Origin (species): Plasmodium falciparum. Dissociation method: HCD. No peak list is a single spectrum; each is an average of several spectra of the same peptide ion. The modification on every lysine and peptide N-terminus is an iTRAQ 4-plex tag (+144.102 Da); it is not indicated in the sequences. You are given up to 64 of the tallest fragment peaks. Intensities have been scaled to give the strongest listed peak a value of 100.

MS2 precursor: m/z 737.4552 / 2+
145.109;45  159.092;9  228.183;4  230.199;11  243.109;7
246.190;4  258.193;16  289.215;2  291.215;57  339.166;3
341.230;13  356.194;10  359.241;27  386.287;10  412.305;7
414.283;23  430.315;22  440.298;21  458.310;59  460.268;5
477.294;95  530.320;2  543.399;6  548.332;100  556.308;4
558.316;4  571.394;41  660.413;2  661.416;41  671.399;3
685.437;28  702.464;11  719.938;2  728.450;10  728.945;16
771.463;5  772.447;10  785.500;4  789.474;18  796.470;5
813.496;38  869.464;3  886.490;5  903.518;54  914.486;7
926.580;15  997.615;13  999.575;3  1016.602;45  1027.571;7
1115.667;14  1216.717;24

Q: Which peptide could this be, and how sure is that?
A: LTVLNQIAWK, probability 99%

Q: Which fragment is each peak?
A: 145.109 -> intact tag, 159.092 -> immonium W, 230.199 -> a1, 243.109 -> int(NQ), 258.193 -> b1, 291.215 -> y1, 341.230 -> b2-H2O, 356.194 -> int(LNQ), 359.241 -> b2, 430.315 -> a3, 440.298 -> b3-H2O, 458.310 -> b3, 460.268 -> y2-NH3, 477.294 -> y2, 530.320 -> y3-H2O, 543.399 -> a4, 548.332 -> y3, 571.394 -> b4, 661.416 -> y4, 685.437 -> b5, 728.450 -> precursor-H2O++, 728.945 -> precursor-NH3++, 772.447 -> y5-NH3, 785.500 -> a6, 789.474 -> y5, 796.470 -> b6-NH3, 813.496 -> b6, 886.490 -> y6-NH3, 903.518 -> y6, 926.580 -> b7, 997.615 -> b8, 999.575 -> y7-NH3, 1016.602 -> y7, 1115.667 -> y8, 1216.717 -> y9

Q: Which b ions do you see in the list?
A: b1, b2, b3, b4, b5, b6, b7 and b8.

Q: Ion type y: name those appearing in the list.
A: y1, y2, y3, y4, y5, y6, y7, y8 and y9.

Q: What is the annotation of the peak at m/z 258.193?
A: m/z 258.193 is assigned as b1, that is, the first residue (L), charge 1+.